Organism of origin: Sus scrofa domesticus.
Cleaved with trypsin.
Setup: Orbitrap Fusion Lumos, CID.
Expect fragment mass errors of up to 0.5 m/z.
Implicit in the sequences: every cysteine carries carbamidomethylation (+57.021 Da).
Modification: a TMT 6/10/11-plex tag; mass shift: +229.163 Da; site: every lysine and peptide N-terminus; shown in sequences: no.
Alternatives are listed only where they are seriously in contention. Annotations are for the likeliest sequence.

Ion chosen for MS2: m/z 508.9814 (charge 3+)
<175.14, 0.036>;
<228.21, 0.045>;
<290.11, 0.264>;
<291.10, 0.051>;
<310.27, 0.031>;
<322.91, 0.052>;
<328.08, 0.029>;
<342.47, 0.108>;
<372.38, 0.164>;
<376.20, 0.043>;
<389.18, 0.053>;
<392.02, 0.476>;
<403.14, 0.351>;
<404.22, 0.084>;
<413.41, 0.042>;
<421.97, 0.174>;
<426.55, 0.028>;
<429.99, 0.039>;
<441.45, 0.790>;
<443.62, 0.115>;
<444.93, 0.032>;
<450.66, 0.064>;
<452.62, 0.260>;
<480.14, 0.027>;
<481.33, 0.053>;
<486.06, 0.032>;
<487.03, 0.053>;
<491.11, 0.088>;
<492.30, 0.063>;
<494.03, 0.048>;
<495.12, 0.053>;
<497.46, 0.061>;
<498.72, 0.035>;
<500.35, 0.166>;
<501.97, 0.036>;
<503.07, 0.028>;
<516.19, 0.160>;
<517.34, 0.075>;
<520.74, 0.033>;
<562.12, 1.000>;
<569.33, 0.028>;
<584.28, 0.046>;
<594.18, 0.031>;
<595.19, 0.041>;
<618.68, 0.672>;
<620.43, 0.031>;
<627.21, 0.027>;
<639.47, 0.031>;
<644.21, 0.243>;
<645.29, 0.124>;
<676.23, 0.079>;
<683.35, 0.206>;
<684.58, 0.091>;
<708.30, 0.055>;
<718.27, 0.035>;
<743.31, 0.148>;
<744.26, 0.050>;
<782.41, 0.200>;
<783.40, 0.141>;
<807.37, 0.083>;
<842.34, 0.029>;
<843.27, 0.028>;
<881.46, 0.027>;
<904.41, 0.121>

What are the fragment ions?
175.14 is y1, 290.11 is y2, 372.38 is y6²⁺, 392.02 is b6²⁺, 403.14 is y3, 404.22 is y3 M+1, 421.97 is y7²⁺, 441.45 is b7²⁺, 516.19 is y4, 562.12 is b9²⁺, 584.28 is b4, 618.68 is b10²⁺, 644.21 is y5, 645.29 is y5 M+1, 683.35 is b5, 743.31 is y6, 744.26 is y6 M+1, 782.41 is b6, 842.34 is y7, 881.46 is b7

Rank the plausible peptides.
SLPGVVVQLLDR - very strong

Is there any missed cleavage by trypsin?
No missed cleavages.

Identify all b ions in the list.
b4, b5, b6, b7, b9 and b10.